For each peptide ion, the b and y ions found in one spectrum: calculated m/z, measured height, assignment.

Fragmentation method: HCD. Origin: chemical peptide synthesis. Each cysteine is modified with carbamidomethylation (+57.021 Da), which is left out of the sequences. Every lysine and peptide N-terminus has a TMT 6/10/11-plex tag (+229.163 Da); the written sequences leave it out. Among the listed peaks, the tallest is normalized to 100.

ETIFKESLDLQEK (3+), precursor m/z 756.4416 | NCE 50
359.213;85 b1+
376.276;46 y1+
460.260;100 b2+
505.318;24 y2+
539.339;4 b5++
573.345;54 b3+
603.860;6 b6++
633.377;18 y3+
647.376;4 b7++
703.918;1 b8++
720.413;28 b4+
746.461;16 y4+
761.432;10 b9++
861.488;6 y5+
974.572;2 y6+
1061.604;3 y7+
1077.671;2 b5+
1190.647;2 y8+
1206.714;2 b6+

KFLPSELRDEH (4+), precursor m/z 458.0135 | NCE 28
156.077;66 y1+
285.119;16 y2+
294.218;5 b1++
335.169;84 y5++
367.752;10 b2++
400.146;2 y3+
424.294;37 b3++
472.820;2 b4++
477.303;3 b8+++
491.733;10 y8++
515.645;100 b9+++
556.247;2 y4+
558.659;81 b10+++
580.858;65 b6++
669.331;2 y5+
982.459;5 y8+

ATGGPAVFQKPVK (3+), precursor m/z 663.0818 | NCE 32
301.207;23 b1+
376.276;29 y1+
402.255;10 b2+
459.276;6 b3+
465.331;23 y4++
475.344;4 y2+
516.298;16 b4+
529.360;16 y5++
572.397;95 y3+
602.895;31 y6++
652.429;5 y7++
684.388;27 b6+
687.947;1 y8++
708.424;100 b10++
736.474;17 y9++
756.951;2 b11++
764.984;12 y10++
783.456;29 b7+
793.495;18 y11++
806.485;15 b12++
844.019;33 y12++
929.655;13 y4+
930.525;12 b8+
1057.713;7 y5+
1204.782;12 y6+
1415.841;2 b10+

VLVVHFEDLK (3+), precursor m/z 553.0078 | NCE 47
329.239;42 b1+
376.276;32 y1+
389.263;6 b5++
442.323;86 b2+
489.360;31 y2+
541.391;100 b3+
584.832;1 b8++
604.387;11 y3+
640.460;46 b4+
733.429;9 y4+
880.498;7 y5+

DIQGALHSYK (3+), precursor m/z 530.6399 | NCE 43
345.197;35 b1+
376.276;45 y1+
382.219;14 y4++
458.281;31 b2+
482.774;2 b7++
526.290;3 b8++
539.339;49 y2+
586.340;24 b3+
626.371;100 y3+
643.361;86 b4+
714.398;97 b5+
763.430;14 y4+
827.482;29 b6+
876.514;2 y5+

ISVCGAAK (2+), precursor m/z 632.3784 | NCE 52
343.254;100 b1+
376.276;50 y1+
430.286;100 b2+
447.313;26 y2+
518.350;7 y3+
529.355;18 b3+
575.371;12 y4+
689.385;13 b4+
735.402;9 y5+
746.407;13 b5+
817.444;4 b6+

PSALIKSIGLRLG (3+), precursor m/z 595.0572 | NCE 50
189.123;18 y2+
345.224;20 y3+
414.255;68 b2+
485.292;96 b3+
515.330;32 y5+
534.863;53 b6++
578.379;49 b7++
598.376;100 b4+
628.414;27 y6+
663.431;26 b9++
711.460;50 b5+
715.446;46 y7+
1072.704;16 y8+

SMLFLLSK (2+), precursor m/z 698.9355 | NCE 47
317.202;92 b1+
376.276;37 y1+
448.243;100 b2+
463.308;39 y2+
561.327;78 b3+
576.392;22 y3+
689.476;10 y4+
708.395;56 b4+
821.479;16 b5+
836.544;7 y5+

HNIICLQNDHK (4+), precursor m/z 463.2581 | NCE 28
184.118;3 b1++
241.140;47 b2++
257.171;5 y2++
297.682;42 b3++
314.684;2 y3++
354.224;4 b4++
367.229;24 b1+
371.706;4 y4++
376.276;16 y1+
381.864;3 y7+++
419.559;3 y8+++
434.239;4 b5++
435.735;9 y5++
481.272;49 b2+
492.277;21 y6++
513.335;17 y2+
572.293;100 y7++
594.356;36 b3+
611.832;1 b8++
628.362;6 y3+
628.835;53 y8++
685.377;3 y9++
707.440;5 b4+
742.405;12 y4+
870.463;4 y5+
983.547;1 y6+

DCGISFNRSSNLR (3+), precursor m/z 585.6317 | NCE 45
175.119;100 y1+
288.203;10 y2+
345.197;23 b1+
402.246;5 y3+
489.278;13 y4+
505.228;29 b2+
562.249;88 b3+
590.293;4 b8++
625.834;5 y11++
675.333;26 b4+
677.325;7 b10++
705.849;18 y12++
734.346;20 b11++
762.365;23 b5+
790.888;3 b12++
1023.477;5 b7+